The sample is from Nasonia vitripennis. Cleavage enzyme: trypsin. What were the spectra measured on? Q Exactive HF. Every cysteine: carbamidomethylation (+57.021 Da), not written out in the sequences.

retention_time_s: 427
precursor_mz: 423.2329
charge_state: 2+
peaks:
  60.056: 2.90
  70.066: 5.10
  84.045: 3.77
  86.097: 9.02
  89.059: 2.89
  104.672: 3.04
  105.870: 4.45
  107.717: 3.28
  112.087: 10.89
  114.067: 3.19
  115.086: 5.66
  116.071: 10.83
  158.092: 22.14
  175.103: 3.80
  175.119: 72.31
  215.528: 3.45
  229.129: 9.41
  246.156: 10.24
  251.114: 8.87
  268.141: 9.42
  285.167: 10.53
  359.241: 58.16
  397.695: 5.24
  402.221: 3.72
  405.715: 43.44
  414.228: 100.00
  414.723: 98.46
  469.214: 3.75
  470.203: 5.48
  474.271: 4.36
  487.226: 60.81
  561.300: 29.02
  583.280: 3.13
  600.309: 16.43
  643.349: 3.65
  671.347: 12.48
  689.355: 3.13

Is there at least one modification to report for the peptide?
No reportable modification.

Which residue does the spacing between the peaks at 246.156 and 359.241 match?
For a gap of 113.085, the match is leucine or isoleucine (L/I), with residue mass 113.084.

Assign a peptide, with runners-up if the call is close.
QRSDLAR
Posterior probability: 0.99

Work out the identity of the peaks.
{"84.045": "immonium Q-17", "86.097": "immonium L/I", "112.087": "immonium R-17", "158.092": "y1-17", "175.119": "y1", "229.129": "y2-17", "246.156": "y2", "268.141": "b2-17", "285.167": "b2", "359.241": "y3", "414.228": "parent-18^2", "414.723": "parent-17^2", "469.214": "b4-18", "470.203": "b4-17", "474.271": "y4", "487.226": "b4", "561.300": "y5", "583.280": "b5-17", "600.309": "b5", "643.349": "a6", "671.347": "b6"}

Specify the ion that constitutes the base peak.
Ion: parent-18^2. m/z: 414.228. Corresponds to the whole peptide after loss of water.

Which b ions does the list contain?
b2, b4, b5 and b6.